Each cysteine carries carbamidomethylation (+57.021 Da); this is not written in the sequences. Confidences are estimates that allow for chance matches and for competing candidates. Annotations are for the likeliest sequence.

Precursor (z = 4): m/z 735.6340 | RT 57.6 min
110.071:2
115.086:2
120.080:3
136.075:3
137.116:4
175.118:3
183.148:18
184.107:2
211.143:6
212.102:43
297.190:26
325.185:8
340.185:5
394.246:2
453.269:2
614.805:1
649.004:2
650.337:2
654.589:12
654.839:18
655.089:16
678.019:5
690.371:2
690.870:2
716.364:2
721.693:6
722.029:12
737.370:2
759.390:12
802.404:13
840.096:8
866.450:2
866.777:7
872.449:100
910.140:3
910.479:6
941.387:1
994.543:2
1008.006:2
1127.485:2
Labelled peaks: y26^3+ 872.449, b3 212.102, a4 297.190, int PL-CO 183.148, y24^3+ 802.404, y23^3+ 759.390, y22^3+ isotope 722.029, y25^3+ 840.096, b4 325.185, int PL 211.143, y22^3+ 721.693, y27^3+ isotope 910.479, int PLE 340.185, y21^3+ 678.019, y27^3+ 910.140, y1 175.118, a3 184.107, y14^2+ isotope 690.870, y20^3+ 649.004, imm. H 110.071, int LPLE 453.269, y21-NH3^2+ 1008.006, y14^2+ 690.371
Proposed peptides:
1. GGPLPLEIMSGGGTHRPPRGPPSTSLGASR (0.90)
PTMs: none
Cleavages seen: 10 of 29
Protein: Unconventional myosin-If (MYO1F, O00160)
Location: 964-993
Taxon: Homo sapiens
Order not fixed by the main ion series: G1-P3, G11-R16, P17-S29

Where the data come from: The sample was taken from Homo sapiens. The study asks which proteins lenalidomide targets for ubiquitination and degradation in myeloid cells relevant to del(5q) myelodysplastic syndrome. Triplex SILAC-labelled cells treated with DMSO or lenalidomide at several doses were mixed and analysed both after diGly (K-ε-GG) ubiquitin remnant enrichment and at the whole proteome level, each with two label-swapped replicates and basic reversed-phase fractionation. Recorded for this sample: extract: whole proteome; method: triplex SILAC (light/medium/heavy), basic reversed-phase fractionation, Q Exactive; silac mix: light lenalidomide 1 uM, medium lenalidomide 10 uM, heavy DMSO; fraction: 23. Digested with trypsin. Fragmentation used: HCD.